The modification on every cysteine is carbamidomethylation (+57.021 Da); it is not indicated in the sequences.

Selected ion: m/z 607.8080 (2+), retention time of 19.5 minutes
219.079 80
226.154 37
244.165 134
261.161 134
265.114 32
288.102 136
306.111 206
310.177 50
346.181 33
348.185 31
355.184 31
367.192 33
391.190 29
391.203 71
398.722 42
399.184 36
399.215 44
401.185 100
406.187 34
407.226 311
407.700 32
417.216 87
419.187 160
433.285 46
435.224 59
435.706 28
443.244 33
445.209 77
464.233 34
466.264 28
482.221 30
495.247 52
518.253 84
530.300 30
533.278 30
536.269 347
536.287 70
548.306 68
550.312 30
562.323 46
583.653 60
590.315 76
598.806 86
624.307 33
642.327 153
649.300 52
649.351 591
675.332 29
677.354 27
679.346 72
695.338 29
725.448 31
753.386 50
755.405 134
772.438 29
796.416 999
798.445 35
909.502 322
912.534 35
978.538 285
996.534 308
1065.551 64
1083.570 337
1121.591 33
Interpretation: MSSLFIEYPK
Confidence: 99%
Other possibilities: -
Formula: C57H87N11O16S | Calculated monoisotopic mass: 1213.6053 Da | Mass error: -3.2 ppm | Explained intensity: 63% | Cleavages seen: 8 of 9 | Protein: Arsenate reductase and related (Amuc_0237, B2UMD1) | Position in protein: 1-10 | Organism: Akkermansia muciniphila
Labelled peaks:
* 219.079 = b(2)
* 226.154 = y(2)-H2O
* 244.165 = y(2)
* 288.102 = b(3)-H2O
* 306.111 = b(3)
* 401.185 = b(4)-H2O
* 407.226 = y(3)
* 435.224 = internal SSLF
* 518.253 = y(4)-H2O
* 533.278 = y(9)-H2O²⁺
* 536.269 = y(4)
* 598.806 = parent-H2O²⁺
* 649.351 = y(5)
* 679.346 = b(6)
* 796.416 = y(6)
* 909.502 = y(7)
* 996.534 = y(8)
* 1065.551 = y(9)-H2O
* 1083.570 = y(9)

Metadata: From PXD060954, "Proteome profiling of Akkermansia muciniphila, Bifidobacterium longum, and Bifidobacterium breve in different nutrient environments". The sample material stems from Akkermansia muciniphila ATCC BAA-835. The sample: strain: ATCC BAA-835; treatment: monoculture; medium: BHI base medium; material: cell pellet; time: 24 h. Proteins were proteolysed with trypsin. Run on timsTOF Pro.